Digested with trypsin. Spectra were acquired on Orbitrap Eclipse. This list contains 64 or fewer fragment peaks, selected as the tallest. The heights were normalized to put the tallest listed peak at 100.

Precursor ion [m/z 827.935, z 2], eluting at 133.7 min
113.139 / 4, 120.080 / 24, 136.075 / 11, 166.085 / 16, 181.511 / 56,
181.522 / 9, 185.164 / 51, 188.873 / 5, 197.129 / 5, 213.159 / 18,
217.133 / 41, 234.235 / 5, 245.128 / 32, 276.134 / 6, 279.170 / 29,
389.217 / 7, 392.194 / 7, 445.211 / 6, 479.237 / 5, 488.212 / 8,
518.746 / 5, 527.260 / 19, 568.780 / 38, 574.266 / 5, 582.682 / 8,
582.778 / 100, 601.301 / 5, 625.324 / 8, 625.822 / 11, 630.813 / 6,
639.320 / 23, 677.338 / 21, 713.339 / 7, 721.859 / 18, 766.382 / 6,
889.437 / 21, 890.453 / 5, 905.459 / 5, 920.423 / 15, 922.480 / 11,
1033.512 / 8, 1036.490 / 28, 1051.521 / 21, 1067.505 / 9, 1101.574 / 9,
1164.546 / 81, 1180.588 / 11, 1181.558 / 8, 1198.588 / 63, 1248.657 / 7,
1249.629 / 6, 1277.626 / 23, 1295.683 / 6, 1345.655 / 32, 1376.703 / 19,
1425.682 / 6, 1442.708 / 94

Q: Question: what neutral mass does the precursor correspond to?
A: First m/z − 1.00728, then × 2: 1653.855 Da.

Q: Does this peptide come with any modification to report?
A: No, none.

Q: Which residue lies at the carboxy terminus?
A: F (phenylalanine).

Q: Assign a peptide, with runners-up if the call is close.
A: VLPFFERPDFQLF
Est. probability: 0.99

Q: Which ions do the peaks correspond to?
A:
120.080 → immonium F
166.085 → y1
185.164 → a2
213.159 → b2
217.133 → internal-PF-CO
245.128 → internal-PF
276.134 → internal-FQ
279.170 → y2
389.217 → y3-H2O
488.212 → internal-PDFQ
601.301 → internal-PDFQL
677.338 → internal-PFFER
713.339 → y11-NH3++
721.859 → y11++
766.382 → y6
905.459 → y7-NH3
922.480 → y7
1033.512 → y8-H2O
1051.521 → y8
1101.574 → b9
1180.588 → y9-H2O
1181.558 → y9-NH3
1198.588 → y9
1345.655 → y10
1376.703 → b11
1425.682 → y11-NH3
1442.708 → y11

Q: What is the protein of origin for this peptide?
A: ERO1-like protein alpha (ERO1A, Q96HE7), residues 318 to 330.

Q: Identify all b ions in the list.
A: b2, b9 and b11.